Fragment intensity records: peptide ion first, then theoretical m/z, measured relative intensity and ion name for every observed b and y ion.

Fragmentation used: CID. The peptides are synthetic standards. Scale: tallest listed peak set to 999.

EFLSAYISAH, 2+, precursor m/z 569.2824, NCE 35
	911.451, Intensität 20 (b8)
	861.446, Intensität 230 (y8)
	824.419, Intensität 60 (b7)
	748.362, Intensität 709 (y7)
	711.335, Intensität 50 (b6)
	661.330, Intensität 480 (y6)
	590.293, Intensität 999 (y5)
	548.271, Intensität 90 (b5)
	504.761, Intensität 10 (y9^2)
	477.234, Intensität 60 (b4)
	431.227, Intensität 190 (y8^2)
	427.230, Intensität 599 (y4)
	390.202, Intensität 80 (b3)
	374.685, Intensität 30 (y7^2)
	314.146, Intensität 539 (y3)
	277.118, Intensität 100 (b2)
	227.114, Intensität 40 (y2)

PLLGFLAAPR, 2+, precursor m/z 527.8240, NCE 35
	957.588, Intensität 70 (y9)
	844.504, Intensität 999 (y8)
	783.476, Intensität 120 (b8)
	731.420, Intensität 729 (y7)
	712.439, Intensität 210 (b7)
	674.398, Intensität 220 (y6)
	641.402, Intensität 210 (b6)
	479.298, Intensität 10 (y9^2)
	422.756, Intensität 20 (y8^2)
	414.246, Intensität 410 (y4)
	381.250, Intensität 80 (b4)
	343.209, Intensität 300 (y3)
	324.228, Intensität 170 (b3)
	272.172, Intensität 150 (y2)
	211.144, Intensität 350 (b2)
	175.119, Intensität 30 (y1)